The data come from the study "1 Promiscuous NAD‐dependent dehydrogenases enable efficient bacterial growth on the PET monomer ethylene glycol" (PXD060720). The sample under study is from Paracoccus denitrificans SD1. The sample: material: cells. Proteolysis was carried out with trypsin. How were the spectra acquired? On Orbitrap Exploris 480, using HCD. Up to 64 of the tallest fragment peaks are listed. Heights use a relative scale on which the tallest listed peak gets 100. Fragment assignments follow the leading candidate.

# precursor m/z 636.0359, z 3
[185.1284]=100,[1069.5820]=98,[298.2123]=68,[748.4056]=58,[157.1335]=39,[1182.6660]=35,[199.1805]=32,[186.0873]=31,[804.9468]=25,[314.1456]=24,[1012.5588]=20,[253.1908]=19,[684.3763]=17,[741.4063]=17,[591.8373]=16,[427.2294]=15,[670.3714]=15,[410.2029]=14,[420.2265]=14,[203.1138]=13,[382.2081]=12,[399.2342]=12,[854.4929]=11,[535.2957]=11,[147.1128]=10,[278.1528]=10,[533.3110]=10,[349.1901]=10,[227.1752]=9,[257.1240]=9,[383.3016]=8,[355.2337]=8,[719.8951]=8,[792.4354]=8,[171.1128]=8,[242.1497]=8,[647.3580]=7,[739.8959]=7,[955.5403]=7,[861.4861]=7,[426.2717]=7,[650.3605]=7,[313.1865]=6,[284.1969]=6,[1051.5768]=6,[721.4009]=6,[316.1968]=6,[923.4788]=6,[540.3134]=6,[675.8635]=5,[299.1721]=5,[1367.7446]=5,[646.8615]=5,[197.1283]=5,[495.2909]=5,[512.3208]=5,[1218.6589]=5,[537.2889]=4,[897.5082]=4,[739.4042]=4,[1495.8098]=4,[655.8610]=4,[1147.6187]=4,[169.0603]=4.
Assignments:
b2 185.1284
y11 1069.5820
b3 298.2123
y16^2+ 748.4056
a2 157.1335
y12 1182.6660
internal LI-CO 199.1805
internal GQ 186.0873
y17^2+ 804.9468
internal GAGQ 314.1456
y10 1012.5588
y14^2+ 684.3763
y7 741.4063
y12^2+ 591.8373
y6 670.3714
y4 420.2265
y8 854.4929
y11^2+ 535.2957
y1 147.1128
y2 278.1528
y5 533.3110
y3 349.1901
internal LI 227.1752
internal AGQ 257.1240
internal ALIG 355.2337
y15^2+ 719.8951
internal IG 171.1128
internal QI 242.1497
y13-NH3^2+ 647.3580
y16-NH3^2+ 739.8959
y9 955.5403
y18^2+ 861.4861
internal LIG 284.1969
y11-H2O 1051.5768
y14-NH3^2+ 675.8635
internal GQI 299.1721
y14 1367.7446
y13-H2O^2+ 646.8615
y16-H2O^2+ 739.4042
y16 1495.8098
y13^2+ 655.8610
ID: IALIGAGQIGGTLAHLAAMK
Reliability: 99%
Mods: none; Formula: C85H148N24O23S; Precursor mass error: -0.6 ppm; Matched intensity: 82%; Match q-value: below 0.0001; Source protein: Malate dehydrogenase (mdh, A1AZH9); Residues the ladder does not order: I1-A2